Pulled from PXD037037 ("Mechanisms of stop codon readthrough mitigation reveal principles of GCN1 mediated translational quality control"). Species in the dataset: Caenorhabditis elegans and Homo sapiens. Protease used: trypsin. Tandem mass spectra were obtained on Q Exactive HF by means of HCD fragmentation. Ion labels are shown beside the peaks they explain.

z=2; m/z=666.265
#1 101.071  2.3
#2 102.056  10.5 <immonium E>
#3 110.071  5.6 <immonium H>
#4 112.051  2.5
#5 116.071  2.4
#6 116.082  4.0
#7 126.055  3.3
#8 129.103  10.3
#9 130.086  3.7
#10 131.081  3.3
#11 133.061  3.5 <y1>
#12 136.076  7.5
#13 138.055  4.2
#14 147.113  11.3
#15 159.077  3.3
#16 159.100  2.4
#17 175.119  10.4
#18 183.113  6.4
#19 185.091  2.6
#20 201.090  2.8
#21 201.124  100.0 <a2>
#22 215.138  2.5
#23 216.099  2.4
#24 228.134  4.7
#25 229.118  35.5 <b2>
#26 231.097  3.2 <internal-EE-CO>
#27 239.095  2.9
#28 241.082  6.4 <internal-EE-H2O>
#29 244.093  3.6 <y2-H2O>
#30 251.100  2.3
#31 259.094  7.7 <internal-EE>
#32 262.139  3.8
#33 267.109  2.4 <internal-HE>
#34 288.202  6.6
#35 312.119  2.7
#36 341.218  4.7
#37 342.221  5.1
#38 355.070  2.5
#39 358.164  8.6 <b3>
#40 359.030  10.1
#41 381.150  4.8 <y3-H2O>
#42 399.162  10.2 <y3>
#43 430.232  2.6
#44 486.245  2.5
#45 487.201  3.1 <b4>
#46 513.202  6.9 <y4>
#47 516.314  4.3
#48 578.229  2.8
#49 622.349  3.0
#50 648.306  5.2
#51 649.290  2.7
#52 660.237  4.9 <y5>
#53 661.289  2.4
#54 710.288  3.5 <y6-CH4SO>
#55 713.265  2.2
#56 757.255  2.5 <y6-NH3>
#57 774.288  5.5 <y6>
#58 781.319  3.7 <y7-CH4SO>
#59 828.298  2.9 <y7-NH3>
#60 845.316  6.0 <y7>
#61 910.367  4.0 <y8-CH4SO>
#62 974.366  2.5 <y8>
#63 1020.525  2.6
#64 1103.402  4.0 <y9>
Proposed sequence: DLEEANM(+15.99)NHEN 99%
Formula: C51H78N16O24S | Explained intensity: 61% | Cleavages seen: 8 of 10 | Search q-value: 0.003 | Organism: Caenorhabditis elegans | Measured neutral mass: 1330.515 Da | Specificity: one end was not made by the enzyme